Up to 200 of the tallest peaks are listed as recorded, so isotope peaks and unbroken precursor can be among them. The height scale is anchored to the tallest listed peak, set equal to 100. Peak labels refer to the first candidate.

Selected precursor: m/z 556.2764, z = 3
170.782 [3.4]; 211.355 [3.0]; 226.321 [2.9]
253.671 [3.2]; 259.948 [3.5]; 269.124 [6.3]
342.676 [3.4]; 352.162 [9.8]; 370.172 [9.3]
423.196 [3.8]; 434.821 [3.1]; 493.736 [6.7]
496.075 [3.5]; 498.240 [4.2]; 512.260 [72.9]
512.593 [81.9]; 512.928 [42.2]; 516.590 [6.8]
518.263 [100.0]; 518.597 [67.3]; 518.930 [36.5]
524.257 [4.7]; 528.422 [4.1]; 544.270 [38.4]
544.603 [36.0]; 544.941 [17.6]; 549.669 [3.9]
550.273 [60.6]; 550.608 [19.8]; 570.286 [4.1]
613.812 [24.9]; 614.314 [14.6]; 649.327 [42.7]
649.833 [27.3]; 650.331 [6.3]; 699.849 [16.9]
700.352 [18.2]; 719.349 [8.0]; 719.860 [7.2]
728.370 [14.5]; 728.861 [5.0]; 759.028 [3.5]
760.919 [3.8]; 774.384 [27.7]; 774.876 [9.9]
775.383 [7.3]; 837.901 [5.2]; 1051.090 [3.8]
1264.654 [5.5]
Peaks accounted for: 570.286 y10 2+ | 613.812 y11 2+ | 649.327 y12 2+ | 699.849 y13 2+ | 728.370 y14 2+ | 518.263 y15 3+ | 269.124 b4 | 370.172 b5 | 342.676 b8 2+ | 774.384 b16 2+ | 719.349 y14-H2O 2+ | 719.860 y14-NH3 2+ | 352.162 b5-H2O | 423.196 b6-H2O | 550.273 prec-H2O 3+ | 518.597 y15 3+ M+1 | 518.930 y15 3+ M+2 | 550.608 prec-H2O 3+ M+1 | 614.314 y11 2+ M+1 | 649.833 y12 2+ M+1 | 650.331 y12 2+ M+2 | 700.352 y13 2+ M+1
Proposed peptides:
#1 GGPGTASRPSSSRSYVT (confidence 0.90)
Mods: none
Formula: C68H111N23O26
Precursor error: +0.2 ppm
Intensity explained: 58%
Backbone bonds with an ion: 8 of 16
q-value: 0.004

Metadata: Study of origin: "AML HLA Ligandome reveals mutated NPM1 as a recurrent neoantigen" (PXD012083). Organism: Homo sapiens. Experimental condition: material: peripheral blood mononuclear cells; clinical group: acute myeloid leukemia; extract: HLA-bound peptides (immunoprecipitation). The samples were not digested with a protease. These are CID spectra.